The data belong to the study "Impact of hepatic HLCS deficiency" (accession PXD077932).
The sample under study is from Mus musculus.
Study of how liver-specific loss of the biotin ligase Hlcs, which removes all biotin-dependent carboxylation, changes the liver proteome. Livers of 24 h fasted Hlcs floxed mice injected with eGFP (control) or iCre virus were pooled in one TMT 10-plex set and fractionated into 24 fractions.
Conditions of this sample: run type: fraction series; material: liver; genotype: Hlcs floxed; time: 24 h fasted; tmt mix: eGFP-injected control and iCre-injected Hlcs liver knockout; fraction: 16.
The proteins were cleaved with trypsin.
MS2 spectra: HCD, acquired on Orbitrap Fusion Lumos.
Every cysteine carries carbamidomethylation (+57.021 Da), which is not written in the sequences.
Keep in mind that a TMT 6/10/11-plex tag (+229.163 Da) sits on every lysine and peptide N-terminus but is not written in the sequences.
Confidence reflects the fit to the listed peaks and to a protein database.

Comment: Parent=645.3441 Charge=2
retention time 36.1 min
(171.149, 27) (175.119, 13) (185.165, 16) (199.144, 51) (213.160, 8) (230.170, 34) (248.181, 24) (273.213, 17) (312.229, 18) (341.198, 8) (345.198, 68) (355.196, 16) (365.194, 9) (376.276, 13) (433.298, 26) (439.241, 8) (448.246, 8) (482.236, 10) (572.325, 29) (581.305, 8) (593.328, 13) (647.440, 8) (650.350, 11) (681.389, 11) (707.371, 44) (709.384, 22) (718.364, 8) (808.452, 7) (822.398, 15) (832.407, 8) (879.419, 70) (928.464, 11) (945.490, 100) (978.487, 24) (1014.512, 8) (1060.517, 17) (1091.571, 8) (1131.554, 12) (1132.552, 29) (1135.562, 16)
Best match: N(deam)LNHVSYGR [confident]
Precursor mass error: +0.7 ppm | Bonds covered: 7 of 8 | Species: Mus musculus | Neutral mass: 1288.674 Da | Stretches of unproven order: Y7-G8
Fragment annotation: [(945.490, "y8"), (345.198, "b1"), (230.170, "cleaved tag"), (572.325, "b3"), (709.384, "b4"), (355.196, "b4^2+"), (175.119, "y1"), (928.464, "y8-NH3"), (681.389, "a4"), (482.236, "y4"), (365.194, "int. LNH"), (439.241, "b6-H2O^2+"), (832.407, "y7"), (448.246, "b6^2+"), (718.364, "y6"), (581.305, "y5"), (808.452, "b5")]